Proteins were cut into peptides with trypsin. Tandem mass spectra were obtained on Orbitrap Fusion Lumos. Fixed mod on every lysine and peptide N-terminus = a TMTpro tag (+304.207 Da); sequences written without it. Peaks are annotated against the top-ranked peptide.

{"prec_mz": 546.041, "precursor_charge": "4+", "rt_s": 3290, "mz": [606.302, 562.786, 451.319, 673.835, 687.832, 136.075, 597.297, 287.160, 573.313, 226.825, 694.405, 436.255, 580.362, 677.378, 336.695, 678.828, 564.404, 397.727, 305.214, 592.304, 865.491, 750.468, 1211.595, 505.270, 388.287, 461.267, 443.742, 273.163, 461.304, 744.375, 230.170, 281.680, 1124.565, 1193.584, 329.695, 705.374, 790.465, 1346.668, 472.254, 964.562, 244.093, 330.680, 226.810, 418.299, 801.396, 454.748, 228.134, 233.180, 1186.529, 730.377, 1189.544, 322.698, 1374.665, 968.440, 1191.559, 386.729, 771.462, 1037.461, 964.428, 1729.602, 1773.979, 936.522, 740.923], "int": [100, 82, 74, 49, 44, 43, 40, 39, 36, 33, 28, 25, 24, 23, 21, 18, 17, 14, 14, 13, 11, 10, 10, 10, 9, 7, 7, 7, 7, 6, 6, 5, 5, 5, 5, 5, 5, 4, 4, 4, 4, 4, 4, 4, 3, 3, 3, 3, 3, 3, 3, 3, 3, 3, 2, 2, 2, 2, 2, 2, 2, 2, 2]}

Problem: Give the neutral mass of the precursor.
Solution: That works out to 2180.135 Da: (m/z − 1.00728) × 4.

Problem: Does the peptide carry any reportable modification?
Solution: No, nothing to report.

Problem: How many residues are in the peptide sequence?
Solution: Peptide length = 13 residues.

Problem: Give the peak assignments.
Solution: 451.319 is y1, 580.362 is y2, 694.405 is y3, 397.727 is b4(2+), 454.748 is b5(2+), 505.270 is b6(2+), 1124.565 is b7, 562.786 is b7(2+), 1211.595 is b8, 606.302 is b8(2+), 1374.665 is b9, 687.832 is b9(2+), 744.375 is b10(2+), 801.396 is b11(2+), 281.680 is y2-18(2+), 677.378 is y3-17, 790.465 is y4-17, 1193.584 is b8-18, 597.297 is b8-18(2+), 678.828 is b9-18(2+), 1346.668 is a9, 228.134 is internal-IN, 244.093 is internal-NE, 136.075 is Imm-Y, 305.214 is tag ion

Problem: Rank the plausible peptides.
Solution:
  FRADNTDSYINEK 0.99

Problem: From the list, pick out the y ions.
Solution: y1, y2 and y3.

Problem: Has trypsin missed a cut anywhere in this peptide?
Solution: 1 found, after R2.